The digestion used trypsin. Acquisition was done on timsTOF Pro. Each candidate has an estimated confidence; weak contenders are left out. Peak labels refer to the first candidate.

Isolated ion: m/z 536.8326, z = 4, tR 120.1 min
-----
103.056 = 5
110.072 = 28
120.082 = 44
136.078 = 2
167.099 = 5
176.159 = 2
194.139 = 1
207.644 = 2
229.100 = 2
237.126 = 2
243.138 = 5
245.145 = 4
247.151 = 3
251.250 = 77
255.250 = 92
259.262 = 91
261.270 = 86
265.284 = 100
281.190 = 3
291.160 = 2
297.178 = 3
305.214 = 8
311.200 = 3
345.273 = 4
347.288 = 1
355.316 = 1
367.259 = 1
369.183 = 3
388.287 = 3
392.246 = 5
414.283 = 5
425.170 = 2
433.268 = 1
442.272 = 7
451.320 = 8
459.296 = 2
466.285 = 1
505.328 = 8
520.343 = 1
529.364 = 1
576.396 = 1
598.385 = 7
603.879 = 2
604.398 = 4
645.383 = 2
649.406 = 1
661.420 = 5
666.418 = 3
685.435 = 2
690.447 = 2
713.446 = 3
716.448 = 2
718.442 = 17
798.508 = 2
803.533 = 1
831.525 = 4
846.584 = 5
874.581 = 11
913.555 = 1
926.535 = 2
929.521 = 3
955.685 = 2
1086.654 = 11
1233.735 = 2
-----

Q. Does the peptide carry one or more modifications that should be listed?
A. Reportable modification: yes; a TMTpro tag on the N-terminus, a TMTpro tag on K2 and a TMTpro tag on K10.

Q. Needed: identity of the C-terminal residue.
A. Lysine [K].

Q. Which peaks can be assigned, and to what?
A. imm H = 110.07; imm F = 120.08; cleaved tag = 305.21; a1 = 414.28; b1 = 442.27; y1 = 451.32; y2 = 598.39; y4 = 798.51; a2 = 846.58; b2 = 874.58; b4 = 1086.65; b5 = 1233.74

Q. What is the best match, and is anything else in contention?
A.
1. (tmtpro)-HK(tmtpro)PDFISLFK(tmtpro) (99%)